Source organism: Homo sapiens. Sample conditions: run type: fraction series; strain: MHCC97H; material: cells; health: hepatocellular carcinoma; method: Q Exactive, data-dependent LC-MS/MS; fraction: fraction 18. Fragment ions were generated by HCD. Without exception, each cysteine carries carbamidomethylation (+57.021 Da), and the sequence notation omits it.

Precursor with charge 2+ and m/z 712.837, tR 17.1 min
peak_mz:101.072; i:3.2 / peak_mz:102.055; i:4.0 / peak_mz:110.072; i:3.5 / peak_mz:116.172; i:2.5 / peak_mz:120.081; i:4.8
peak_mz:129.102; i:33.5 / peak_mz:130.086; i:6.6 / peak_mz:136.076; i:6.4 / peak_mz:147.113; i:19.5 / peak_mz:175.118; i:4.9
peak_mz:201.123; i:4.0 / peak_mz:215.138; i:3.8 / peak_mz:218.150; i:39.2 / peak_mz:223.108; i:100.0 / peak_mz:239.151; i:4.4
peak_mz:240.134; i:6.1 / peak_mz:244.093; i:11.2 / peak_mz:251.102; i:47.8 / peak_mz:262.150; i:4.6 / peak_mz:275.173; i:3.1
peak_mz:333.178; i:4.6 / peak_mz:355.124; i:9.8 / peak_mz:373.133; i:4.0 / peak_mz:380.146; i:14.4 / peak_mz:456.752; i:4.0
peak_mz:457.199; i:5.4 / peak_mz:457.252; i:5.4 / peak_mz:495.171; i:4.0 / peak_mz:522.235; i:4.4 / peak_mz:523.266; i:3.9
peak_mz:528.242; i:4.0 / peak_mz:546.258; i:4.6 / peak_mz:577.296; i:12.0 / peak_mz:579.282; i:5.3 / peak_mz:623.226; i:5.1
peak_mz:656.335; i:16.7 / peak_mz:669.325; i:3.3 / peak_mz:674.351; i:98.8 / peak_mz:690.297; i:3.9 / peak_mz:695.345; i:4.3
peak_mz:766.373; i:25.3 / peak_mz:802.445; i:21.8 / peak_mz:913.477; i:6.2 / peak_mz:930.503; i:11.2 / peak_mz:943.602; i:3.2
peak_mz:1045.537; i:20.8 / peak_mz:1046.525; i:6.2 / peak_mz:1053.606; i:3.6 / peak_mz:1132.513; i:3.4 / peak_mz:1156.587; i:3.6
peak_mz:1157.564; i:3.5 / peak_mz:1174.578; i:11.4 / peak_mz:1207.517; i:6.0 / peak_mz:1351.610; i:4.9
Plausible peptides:
1. SYEN[+0.9840]QKPPFDAK | very strong
Modified residues: deamidation on N4; Molecular formula: C64H93N15O22; Monoisotopic mass: 1423.6620 Da; Bonds covered: 10 of 11; Organism: Homo sapiens; Observed mass: 1423.659 Da; Order not fixed by the main ion series: P8-F9
Fragment matches: {"Q immonium": 101.072, "E immonium": 102.055, "F immonium": 120.081, "y1-H2O": 129.102, "y1-NH3": 130.086, "Y immonium": 136.076, "y1": 147.113, "y2-NH3": 201.123, "y2": 218.150, "a2": 223.108, "int(N[+0.9840]Q)": 244.093, "b2": 251.102, "y3": 333.178, "int(EN[+0.9840]Q-H2O)": 355.124, "int(EN[+0.9840]Q)": 373.133, "b3": 380.146, "y8-H2O^2": 456.752, "b4": 495.171, "y9^2": 523.266, "int(PPFDA)": 528.242, "y5": 577.296, "y10-NH3^2": 579.282, "b5": 623.226, "y6-H2O": 656.335, "y11^2": 669.325, "y6": 674.351, "y7": 802.445, "y8-NH3": 913.477, "y8": 930.503, "y9": 1045.537, "y10-NH3": 1157.564, "y10": 1174.578, "b10": 1207.517}